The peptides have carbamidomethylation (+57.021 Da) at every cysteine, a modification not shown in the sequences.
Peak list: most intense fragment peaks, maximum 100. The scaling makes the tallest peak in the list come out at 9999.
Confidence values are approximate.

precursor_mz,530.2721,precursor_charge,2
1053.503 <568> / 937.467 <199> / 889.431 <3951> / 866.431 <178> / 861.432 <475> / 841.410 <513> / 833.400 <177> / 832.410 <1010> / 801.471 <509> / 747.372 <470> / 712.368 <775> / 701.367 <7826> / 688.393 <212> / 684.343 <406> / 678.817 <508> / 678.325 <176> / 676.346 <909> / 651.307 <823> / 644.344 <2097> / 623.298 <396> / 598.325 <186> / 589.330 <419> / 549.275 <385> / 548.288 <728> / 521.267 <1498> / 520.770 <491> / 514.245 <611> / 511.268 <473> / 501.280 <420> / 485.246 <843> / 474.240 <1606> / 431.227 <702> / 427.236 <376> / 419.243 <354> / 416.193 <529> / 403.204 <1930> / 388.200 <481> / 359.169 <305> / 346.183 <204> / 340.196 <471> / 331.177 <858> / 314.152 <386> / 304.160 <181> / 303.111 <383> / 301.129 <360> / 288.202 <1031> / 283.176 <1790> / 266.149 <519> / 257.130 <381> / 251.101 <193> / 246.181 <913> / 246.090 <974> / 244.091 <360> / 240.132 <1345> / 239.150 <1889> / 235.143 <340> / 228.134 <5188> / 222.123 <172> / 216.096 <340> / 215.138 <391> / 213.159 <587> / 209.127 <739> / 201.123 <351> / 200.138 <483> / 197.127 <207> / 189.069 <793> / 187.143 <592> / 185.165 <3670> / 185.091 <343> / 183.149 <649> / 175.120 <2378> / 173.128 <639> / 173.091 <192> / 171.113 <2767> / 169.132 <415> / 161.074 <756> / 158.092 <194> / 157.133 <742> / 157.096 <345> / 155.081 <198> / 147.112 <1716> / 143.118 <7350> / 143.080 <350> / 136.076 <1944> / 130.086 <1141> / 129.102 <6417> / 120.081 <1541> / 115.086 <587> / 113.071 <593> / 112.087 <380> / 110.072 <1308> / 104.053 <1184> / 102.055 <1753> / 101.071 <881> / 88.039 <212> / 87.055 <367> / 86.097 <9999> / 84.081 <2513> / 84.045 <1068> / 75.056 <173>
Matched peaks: 86.097 = imm L/I; 701.367 = y8; 143.118 = a2; 228.134 = b3; 889.431 = y10; 171.113 = b2; 175.120 = y1; 644.344 = y7; 403.204 = y4; 474.240 = y5; 521.267 = prec-H2O 2+; 104.053 = imm M; 832.410 = y9; 246.090 = GMG internal; 331.177 = a4; 189.069 = GM internal; 161.074 = GM-CO internal; 416.193 = b5; 200.138 = a3; 388.200 = a5; 511.268 = b6-H2O; 684.343 = y8-NH3; 112.087 = imm R-NH3; 87.055 = imm N; 359.169 = b4; 346.183 = y3; 158.092 = y1-NH3
Best candidate: GIGMGLGAGGNR, 0.99
Modified residues: none | Calculated mass: 1058.5291 Da | Share of listed intensity explained: 50% | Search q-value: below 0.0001 | Residues the ladder does not order: G1-I2, L6-G7, G10-N11

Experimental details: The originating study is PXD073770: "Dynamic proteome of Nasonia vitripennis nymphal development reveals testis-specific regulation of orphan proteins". The sample originates from Nasonia vitripennis. The proteins had been digested by trypsin. Analysis was carried out on Q Exactive HF.